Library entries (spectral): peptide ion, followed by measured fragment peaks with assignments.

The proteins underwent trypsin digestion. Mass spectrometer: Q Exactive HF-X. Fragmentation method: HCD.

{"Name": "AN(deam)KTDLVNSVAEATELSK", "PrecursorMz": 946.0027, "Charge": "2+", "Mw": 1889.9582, "masses": [129.104, 1148.596, 937.500, 743.405, 1247.666, 848.449, 937.991, 234.148, 644.335, 531.249, 937.004, 1034.552, 648.366, 347.233, 416.220, 783.386, 228.138, 852.966, 1360.749, 315.171, 147.115, 1577.823, 577.329, 200.142, 777.408, 1475.783, 1576.832, 1565.759, 476.280, 928.489, 938.480, 297.159, 105.164, 929.479, 226.122, 513.235, 557.344, 616.344, 348.161, 398.208], "heights": [100, 96, 77, 58, 53, 50, 49, 49, 47, 45, 43, 34, 31, 30, 29, 29, 27, 26, 24, 23, 23, 22, 22, 22, 22, 21, 19, 18, 18, 17, 17, 16, 14, 14, 13, 13, 13, 13, 13, 12], "assignment": ["y1-H2O+", "y11+", "p-H2O++ isotope", "b7+", "y12+", "y8+", "", "y2+", "b6+", "b5+", "p-H2O++", "y10+", "y6+", "y3+", "b4+", "", "", "y16++", "y13+", "b3+", "y1+", "y15+ isotope", "y5+", "", "y7+", "y14+", "y15+", "", "y4+", "", "", "b3-H2O+", "", "", "", "b5-H2O+", "", "", "", "b4-H2O+"]}
Estimated probability: 0.98

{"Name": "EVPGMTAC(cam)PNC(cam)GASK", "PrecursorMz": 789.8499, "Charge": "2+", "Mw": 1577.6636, "masses": [675.793, 385.094, 733.340, 275.175, 201.126, 403.188, 1065.461, 893.372, 155.084, 964.413, 388.261, 204.137, 286.126, 488.278, 590.325, 587.315, 1350.582, 618.246, 387.175, 516.276, 569.302, 129.104, 666.787, 772.435, 498.262, 1253.528, 147.115, 369.163, 458.213, 474.227, 229.121, 234.148, 387.093, 440.201, 385.175, 771.431, 139.024, 183.115, 559.316, 1077.542], "heights": [100, 64, 32, 31, 19, 18, 18, 17, 15, 15, 14, 14, 10, 9, 9, 9, 8, 8, 8, 8, 8, 8, 7, 7, 7, 7, 7, 7, 6, 6, 6, 5, 5, 5, 5, 4, 4, 4, 4, 4], "assignment": ["y13++", "", "y7+", "", "a2+", "", "y10+", "y8+", "int(PG)", "y9+", "", "", "int(PGM)", "", "", "", "y13+", "int(PGMTAC(cam))", "int(PGMT)", "", "", "y1-H2O+", "y13-H2O++", "", "", "y12+", "y1+", "", "int(PGMTA)", "", "b2+", "y2+", "", "", "", "", "", "", "", ""]}
Estimated probability: 0.99